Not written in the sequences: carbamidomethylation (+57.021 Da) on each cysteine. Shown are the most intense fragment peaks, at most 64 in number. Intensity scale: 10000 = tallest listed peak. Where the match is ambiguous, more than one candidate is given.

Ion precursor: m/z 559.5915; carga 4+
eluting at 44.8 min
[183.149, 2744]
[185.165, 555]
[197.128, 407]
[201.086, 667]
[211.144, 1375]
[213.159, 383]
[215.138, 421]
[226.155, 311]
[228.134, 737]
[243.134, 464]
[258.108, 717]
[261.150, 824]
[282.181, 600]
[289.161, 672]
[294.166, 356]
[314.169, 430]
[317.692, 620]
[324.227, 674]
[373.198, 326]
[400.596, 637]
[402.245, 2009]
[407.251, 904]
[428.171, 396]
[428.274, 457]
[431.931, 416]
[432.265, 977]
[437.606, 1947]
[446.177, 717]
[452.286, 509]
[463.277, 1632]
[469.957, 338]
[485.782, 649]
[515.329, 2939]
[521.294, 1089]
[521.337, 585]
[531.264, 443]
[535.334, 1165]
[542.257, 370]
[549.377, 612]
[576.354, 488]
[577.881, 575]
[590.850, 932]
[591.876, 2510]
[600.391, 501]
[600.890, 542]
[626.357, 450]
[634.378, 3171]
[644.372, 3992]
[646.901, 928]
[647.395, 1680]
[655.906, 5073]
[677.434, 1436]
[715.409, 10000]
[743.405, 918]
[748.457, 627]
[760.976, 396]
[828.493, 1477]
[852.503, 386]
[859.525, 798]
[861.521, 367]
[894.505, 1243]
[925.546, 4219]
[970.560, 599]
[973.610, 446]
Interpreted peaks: 289.16 (y2), 402.25 (y3), 515.33 (y4), 644.37 (y5), 715.41 (y6), 828.49 (y7), 925.55 (y8), 463.28 (y8²⁺), 294.17 (b2), 407.25 (b3), 521.29 (b4), 261.15 (b4²⁺), 634.38 (b5), 317.69 (b5²⁺), 859.53 (b7), 535.33 (b9²⁺), 591.88 (b10²⁺), 655.91 (b11²⁺), 437.61 (b11³⁺), 469.96 (b12³⁺), 760.98 (b13²⁺), 626.36 (y5-H2O), 646.90 (b11-H2O²⁺), 647.40 (b11-NH3²⁺), 852.50 (b15-NH3²⁺), 183.15 (internal LP-CO), 201.09 (internal AE), 211.14 (internal LP), 215.14 (internal EL-CO), 226.16 (internal PK), 228.13 (internal IN), 243.13 (internal EL), 282.18 (internal PLA), 314.17 (internal LAE), 324.23 (internal PIL), 452.29 (internal PILQ), 549.38 (internal PKPIL), 677.43 (internal PKPILQ)
Candidates, best first:
  RHINLPKPILQPLAELINR 99%
PTMs: none
Chemical formula: C102H175N31O25
Error: -0.3 ppm
Explained intensity: 80%
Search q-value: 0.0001
From protein: NADH dehydrogenase (Ubiquinone)-like protein (CTHT_0048740, G0SB35)
Position in protein: 271-289
Precursor neutral mass: 2234.337 Da
Residues whose order the peaks leave open: R1-H2, P6-K7, P8-I9, N18-R19

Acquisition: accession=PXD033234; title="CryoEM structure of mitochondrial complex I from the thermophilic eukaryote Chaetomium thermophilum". The sample derives from Thermochaetoides thermophila. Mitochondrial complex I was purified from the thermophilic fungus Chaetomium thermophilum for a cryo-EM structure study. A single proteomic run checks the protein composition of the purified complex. Protease: trypsin. Acquired on Orbitrap Fusion Lumos with HCD.